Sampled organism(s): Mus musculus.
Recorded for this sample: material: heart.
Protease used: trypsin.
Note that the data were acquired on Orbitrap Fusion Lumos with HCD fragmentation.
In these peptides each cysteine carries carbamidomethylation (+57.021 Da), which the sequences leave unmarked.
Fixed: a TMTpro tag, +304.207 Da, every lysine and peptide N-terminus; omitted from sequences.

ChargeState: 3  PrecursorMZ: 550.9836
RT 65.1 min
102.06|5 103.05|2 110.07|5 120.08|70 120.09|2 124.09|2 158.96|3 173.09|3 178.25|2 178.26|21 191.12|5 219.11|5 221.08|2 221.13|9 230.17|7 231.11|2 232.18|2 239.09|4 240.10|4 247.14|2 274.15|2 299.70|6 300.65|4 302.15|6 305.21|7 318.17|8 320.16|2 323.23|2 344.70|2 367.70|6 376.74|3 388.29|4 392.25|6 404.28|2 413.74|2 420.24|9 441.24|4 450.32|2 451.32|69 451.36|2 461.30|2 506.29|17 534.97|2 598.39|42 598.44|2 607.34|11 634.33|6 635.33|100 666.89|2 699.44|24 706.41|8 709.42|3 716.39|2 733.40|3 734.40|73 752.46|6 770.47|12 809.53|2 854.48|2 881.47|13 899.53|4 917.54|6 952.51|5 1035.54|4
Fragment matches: {"451.32": "y1 +K", "598.39": "y2 +F", "299.70": "y2 2+", "699.44": "y3 +T", "770.47": "y4 +A", "917.54": "y5 +F", "392.25": "b1 +S", "506.29": "b2 +N", "635.33": "b3 +E", "734.40": "b4 +V", "881.47": "b5 +F", "952.51": "b6 +A", "752.46": "y4-H2O", "376.74": "y4-H2O 2+", "899.53": "y5-H2O", "716.39": "b4-H2O", "1035.54": "b7-H2O", "607.34": "a3", "706.41": "a4", "173.09": "internal-AT", "191.12": "internal-FA-CO", "219.11": "internal-FA", "247.14": "internal-VF", "302.15": "internal-FAT-H2O", "320.16": "internal-FAT", "102.06": "imm. E", "120.08": "imm. F", "305.21": "intact tag"}
Candidate: SNEVFATFK (confidence 0.99)
PTMs: only the fixed ones
Bond coverage: 8 of 8
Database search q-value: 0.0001
From protein: Beta-taxilin (Txlnb, Q8VBT1)
Taxon: Mus musculus
Precursor neutral mass: 1649.929 Da